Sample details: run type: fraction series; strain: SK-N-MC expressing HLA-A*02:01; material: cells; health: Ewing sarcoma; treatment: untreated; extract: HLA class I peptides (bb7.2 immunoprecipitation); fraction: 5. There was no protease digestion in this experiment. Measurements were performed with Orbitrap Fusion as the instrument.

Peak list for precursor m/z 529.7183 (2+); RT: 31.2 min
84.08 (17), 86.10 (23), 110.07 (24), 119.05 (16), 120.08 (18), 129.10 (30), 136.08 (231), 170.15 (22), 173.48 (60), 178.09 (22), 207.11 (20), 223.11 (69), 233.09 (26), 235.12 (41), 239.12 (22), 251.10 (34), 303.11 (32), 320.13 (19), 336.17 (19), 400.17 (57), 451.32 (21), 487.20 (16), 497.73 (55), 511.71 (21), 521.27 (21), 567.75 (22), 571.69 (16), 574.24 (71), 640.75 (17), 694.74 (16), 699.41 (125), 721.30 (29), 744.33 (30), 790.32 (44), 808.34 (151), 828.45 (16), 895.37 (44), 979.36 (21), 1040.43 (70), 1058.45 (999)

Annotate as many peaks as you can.
  110.07 H immonium
  120.08 F immonium
  136.08 Y immonium
  223.11 a2
  233.09 b2-H2O
  239.12 y2-CH4SO
  251.10 b2
  303.11 y2
  320.13 b3-H2O
  336.17 y3-CH4SO
  400.17 y3
  487.20 y4
  574.24 y5
  721.30 y6
  790.32 y7-H2O
  808.34 y7
  895.37 y8

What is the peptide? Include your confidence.
YSSFSSPHM[Oxidation] (near certain, 99%)

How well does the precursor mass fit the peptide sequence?
Computed m/z 529.7160, giving +4.3 ppm error.

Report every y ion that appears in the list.
y2, y3, y4, y5, y6, y7 and y8.

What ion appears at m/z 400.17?
m/z 400.17 is due to y3, that is, the last 3 residues (PHM), charge 1+.